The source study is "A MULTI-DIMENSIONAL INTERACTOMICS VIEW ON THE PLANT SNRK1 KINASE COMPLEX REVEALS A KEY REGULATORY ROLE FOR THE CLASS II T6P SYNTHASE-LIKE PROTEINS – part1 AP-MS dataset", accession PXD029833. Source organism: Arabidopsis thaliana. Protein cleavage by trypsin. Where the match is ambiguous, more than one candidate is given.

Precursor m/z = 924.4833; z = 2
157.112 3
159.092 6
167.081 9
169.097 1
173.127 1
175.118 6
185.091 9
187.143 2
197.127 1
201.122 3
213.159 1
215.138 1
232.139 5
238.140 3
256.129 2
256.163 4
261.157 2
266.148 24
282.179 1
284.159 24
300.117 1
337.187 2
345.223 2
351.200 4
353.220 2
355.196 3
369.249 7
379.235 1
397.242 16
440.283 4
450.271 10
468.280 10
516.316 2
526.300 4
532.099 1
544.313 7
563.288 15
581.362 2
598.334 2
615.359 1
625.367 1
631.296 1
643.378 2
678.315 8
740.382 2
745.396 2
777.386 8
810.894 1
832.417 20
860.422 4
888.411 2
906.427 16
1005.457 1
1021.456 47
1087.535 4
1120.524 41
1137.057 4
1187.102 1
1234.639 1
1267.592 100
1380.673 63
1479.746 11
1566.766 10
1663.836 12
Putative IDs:
1. IAPSVIFVDEVDSMLGR | 99%
Elemental formula: C82H134N20O26S | Calculated monoisotopic mass: 1846.9499 Da | Precursor mass error: +1.2 ppm | Explained intensity: 88% | Bonds covered: 14 of 16 | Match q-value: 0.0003 | Neutral mass: 1846.952 Da | Residues the ladder does not order: I1-A2, S13-M14
Peak labels: 175.118 = y1, 232.139 = y2, 345.223 = y3, 563.288 = y5, 678.315 = y6, 777.386 = y7, 906.427 = y8, 1021.456 = y9, 1120.524 = y10, 1267.592 = y11, 1380.673 = y12, 1479.746 = y13, 740.382 = y13 2+, 1566.766 = y14, 1663.836 = y15, 832.417 = y15 2+, 282.179 = b3, 468.280 = b5, 581.362 = b6, 888.411 = y8-H2O, 351.200 = b4-H2O, 450.271 = b5-H2O, 440.283 = a5, 167.081 = internal PS-H2O, 169.097 = internal AP, 185.091 = internal PS, 213.159 = internal VI, 256.129 = internal APS, 261.157 = internal IF, 266.148 = internal PSV-H2O, 284.159 = internal PSV, 355.196 = internal APSV, 397.242 = internal PSVI, 544.313 = internal PSVIF, 643.378 = internal PSVIFV